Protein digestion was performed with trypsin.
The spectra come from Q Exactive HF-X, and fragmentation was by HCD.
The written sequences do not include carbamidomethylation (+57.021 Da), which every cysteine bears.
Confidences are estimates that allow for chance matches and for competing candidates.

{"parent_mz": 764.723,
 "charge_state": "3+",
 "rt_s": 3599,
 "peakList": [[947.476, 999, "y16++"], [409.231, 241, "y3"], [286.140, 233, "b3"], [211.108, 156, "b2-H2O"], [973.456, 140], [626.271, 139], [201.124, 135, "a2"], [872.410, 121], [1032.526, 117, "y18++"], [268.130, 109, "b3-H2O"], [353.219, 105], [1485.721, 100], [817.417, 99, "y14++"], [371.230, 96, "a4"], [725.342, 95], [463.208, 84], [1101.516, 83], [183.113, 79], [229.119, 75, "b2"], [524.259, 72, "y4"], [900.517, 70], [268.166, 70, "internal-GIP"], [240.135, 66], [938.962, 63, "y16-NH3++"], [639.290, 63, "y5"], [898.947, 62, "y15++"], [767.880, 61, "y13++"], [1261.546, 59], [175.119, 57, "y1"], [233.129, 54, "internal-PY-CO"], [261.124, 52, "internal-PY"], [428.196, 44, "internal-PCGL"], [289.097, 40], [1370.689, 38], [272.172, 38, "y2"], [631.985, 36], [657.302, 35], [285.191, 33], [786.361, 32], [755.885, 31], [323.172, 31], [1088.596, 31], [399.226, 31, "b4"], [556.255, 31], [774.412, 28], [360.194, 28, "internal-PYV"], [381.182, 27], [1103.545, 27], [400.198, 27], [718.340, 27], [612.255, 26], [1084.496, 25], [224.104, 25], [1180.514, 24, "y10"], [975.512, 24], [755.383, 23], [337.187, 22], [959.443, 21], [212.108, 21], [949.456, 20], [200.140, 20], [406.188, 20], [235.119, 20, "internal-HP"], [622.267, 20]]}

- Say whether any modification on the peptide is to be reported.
  None to report.

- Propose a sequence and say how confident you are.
  - EVGIPYVVVRPCGLNDDHPR: 99%